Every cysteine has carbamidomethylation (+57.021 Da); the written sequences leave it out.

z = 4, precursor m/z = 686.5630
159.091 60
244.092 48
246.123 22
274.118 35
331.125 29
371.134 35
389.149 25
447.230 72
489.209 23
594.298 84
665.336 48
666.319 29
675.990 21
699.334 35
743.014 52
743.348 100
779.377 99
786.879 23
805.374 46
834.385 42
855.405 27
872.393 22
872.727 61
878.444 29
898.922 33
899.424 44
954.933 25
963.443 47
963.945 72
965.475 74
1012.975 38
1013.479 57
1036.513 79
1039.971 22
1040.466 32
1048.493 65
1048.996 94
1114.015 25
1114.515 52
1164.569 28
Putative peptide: GADSWMAVESHAAEHQASVNAFSNAR
Certainty: almost certain, 99%
Not ruled out: n/a
Mods: none; Formula: C115H171N37O40S; Precursor error: +0.9 ppm; Matched intensity: 85%; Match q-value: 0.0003; Source protein: (thale cress) hypothetical protein (AXX17_At5g56720, A0A178UDG0); Location: 208-233; Neutral mass: 2742.223 Da
Fragment ions: y21+++ iso1 (743.348), y7+ (779.377), y20++ iso1 (1048.996), y5+ (594.298), y10+ (1036.513), y9+ (965.475), y4+ (447.230), y18++ iso1 (963.945), y20++ (1048.493), y24+++ iso1 (872.727), immonium W (159.091), y19++ iso1 (1013.479), y21+++ (743.014), y21++ iso1 (1114.515), b3+ (244.092), y6+ (665.336), y18++ (963.443), y17++ iso1 (899.424), y19++ (1012.975), y20+++ (699.334), int(SW) (274.118), y17++ (898.922), b4+ (331.125), y8+ (878.444), y11+ (1164.569), y16++ (855.405), y18-NH3++ (954.933), y21++ (1114.015), y15++ (786.879), y24+++ (872.393), int(SW-CO) (246.123)

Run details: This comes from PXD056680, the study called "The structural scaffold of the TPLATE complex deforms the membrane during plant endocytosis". organism=Arabidopsis thaliana. The study determines the structure and flexibility of the plant TPLATE endocytic complex by integrative structural approaches including crosslinking mass spectrometry. Enzyme: trypsin.